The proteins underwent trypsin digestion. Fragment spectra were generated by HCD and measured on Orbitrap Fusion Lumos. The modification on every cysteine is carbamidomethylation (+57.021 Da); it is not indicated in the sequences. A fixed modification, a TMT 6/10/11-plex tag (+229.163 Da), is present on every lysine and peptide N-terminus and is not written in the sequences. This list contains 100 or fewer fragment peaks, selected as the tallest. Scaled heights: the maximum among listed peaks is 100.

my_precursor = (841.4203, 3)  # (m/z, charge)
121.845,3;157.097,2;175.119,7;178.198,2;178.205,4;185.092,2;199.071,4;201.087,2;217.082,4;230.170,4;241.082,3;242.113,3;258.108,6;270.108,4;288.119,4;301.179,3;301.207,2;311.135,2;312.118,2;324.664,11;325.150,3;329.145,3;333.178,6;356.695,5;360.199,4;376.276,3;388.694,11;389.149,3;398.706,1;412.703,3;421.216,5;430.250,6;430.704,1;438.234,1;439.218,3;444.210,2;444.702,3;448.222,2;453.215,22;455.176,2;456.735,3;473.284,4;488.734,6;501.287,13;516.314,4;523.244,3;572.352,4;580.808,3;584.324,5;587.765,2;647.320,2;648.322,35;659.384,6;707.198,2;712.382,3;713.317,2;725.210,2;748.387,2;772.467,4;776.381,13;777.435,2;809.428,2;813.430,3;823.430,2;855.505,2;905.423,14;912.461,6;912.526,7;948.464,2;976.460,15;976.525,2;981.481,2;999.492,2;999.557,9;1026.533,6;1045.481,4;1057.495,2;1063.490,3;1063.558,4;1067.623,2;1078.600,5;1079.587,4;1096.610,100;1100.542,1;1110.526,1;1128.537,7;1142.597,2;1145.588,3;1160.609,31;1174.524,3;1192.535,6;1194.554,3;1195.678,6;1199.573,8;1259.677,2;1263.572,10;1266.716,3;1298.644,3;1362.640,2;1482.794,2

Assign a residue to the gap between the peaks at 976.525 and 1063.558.
Spacing 87.033 -> serine (S), residue mass 87.032.

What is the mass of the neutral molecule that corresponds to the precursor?
First m/z − 1.00728, then × 3: 2521.239 Da.

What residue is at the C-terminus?
R (arginine).

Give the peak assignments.
ion	m/z
y1	175.119
whole tag	230.170
internal PSG	242.113
internal EAS-H2O	270.108
internal EAS	288.119
b1	301.207
internal QEA-H2O	311.135
internal QEA	329.145
y3	360.199
internal PSGM(ox)	389.149
b2	430.250
y4	473.284
b3	501.287
y5	572.352
y11(2+)	580.808
b4-CH4SO	584.324
b4	648.322
y6	659.384
b5-CH4SO	712.382
a5	748.387
y7	772.467
b5	776.381
y8-CH4SO	855.505
b6	905.423
b7-CH4SO	912.461
y9-CH4SO	912.526
a7	948.464
b7	976.460
y9	976.525
b8-CH4SO	999.492
y10-CH4SO	999.557
b8-H2O	1045.481
b8	1063.490
y10	1063.558
y11-CH4SO	1096.610
b9-CH4SO	1128.537
y11-H2O	1142.597
y11	1160.609
b9-H2O	1174.524
b9	1192.535
y12-CH4SO	1195.678
b10-CH4SO	1199.573
y12	1259.677
b10	1263.572
y13-CH4SO	1266.716
b11-CH4SO	1298.644
b11	1362.640
y15-CH4SO	1482.794

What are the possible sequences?
AEAM(ox)QEASEAVPSGM(ox)LSVLGQR
Match confidence: high, 99%